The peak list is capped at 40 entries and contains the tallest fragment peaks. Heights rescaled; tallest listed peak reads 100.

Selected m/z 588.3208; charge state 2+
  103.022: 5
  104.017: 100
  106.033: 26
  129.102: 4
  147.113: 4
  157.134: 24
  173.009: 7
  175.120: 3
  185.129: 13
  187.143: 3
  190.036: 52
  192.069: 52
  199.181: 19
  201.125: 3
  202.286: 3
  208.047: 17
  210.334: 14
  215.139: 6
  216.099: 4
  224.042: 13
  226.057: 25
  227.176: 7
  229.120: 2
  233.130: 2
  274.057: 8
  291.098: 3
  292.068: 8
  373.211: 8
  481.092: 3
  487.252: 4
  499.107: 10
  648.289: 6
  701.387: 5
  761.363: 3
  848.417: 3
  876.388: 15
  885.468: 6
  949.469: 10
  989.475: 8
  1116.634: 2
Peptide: no peptide assigned
Measured neutral mass: 1174.627 Da

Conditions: The sample originates from Bacillus subtilis subsp. subtilis str. 168. Sample conditions: strain: 168. Digestion was done with trypsin. The instrument used was Q Exactive.